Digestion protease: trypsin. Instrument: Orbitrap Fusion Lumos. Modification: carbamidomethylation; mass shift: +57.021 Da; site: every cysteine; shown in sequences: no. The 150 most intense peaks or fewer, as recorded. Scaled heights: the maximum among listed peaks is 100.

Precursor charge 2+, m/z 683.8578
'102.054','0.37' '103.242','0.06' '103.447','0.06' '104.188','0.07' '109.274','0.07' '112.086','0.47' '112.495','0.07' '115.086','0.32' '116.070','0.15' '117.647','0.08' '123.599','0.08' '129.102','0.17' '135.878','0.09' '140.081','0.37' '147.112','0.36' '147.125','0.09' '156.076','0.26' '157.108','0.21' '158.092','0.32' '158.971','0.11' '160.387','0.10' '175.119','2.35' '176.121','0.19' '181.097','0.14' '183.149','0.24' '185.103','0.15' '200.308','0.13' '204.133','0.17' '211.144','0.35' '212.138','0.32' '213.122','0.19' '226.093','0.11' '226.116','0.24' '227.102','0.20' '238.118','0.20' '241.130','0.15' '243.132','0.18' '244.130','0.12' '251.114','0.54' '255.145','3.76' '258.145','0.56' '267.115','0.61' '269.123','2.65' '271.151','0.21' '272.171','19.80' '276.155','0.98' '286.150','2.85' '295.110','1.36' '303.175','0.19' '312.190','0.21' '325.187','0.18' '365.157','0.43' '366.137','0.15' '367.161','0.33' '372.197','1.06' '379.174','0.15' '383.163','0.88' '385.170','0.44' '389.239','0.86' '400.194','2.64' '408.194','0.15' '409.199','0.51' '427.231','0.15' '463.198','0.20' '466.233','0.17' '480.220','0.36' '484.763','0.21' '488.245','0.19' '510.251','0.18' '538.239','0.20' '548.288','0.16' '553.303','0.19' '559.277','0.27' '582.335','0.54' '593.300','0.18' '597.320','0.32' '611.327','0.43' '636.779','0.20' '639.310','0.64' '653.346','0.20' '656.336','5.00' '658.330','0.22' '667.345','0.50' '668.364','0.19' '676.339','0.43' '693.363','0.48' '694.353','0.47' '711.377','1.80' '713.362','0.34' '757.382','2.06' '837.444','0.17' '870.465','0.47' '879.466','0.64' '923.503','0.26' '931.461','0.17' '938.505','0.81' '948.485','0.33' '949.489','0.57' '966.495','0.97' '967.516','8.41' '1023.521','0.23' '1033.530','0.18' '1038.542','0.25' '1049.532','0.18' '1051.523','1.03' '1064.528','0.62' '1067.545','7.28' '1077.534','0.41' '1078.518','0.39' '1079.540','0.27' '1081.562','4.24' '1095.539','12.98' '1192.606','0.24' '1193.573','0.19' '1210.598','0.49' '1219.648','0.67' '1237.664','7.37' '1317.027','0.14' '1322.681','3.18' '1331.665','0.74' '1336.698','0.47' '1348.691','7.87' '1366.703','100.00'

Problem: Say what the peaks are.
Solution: y1 +R = 175.119; y2 +P = 272.171; y4 +SE = 488.245; y6 +PA = 656.336; y7 +T = 757.382; y8 +L = 870.465; y9 +P = 967.516; y10 +N = 1081.562; y11 +R = 1237.664; b2 +ER = 286.150; b3 +N = 400.194; b6 +PLT = 711.377; b8 +PA = 879.466; b9 +S = 966.495; b10 +E = 1095.539; y1-H2O = 157.108; y1-NH3 = 158.092; y2-NH3 = 255.145; y6-NH3 = 639.310; y10-NH3 = 1064.528; y11-H2O = 1219.648; b2-NH3 = 269.123; b3-NH3 = 383.163; b4-NH3 = 480.220; b5-NH3 = 593.300; b6-H2O = 693.363; b6-NH3 = 694.353; b9-H2O = 948.485; b10-H2O = 1077.534; b10-NH3 = 1078.518; a1 = 102.054; a3 = 372.197; a9 = 938.505; a10 = 1067.545; p = 1366.703; int. PLT = 312.190; int. NPL = 325.187; int. PASE = 385.170; imm R-NH3 = 112.086; y1 iso1 = 176.121

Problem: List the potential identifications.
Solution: {"ERNPLTPASEPR": 0.99}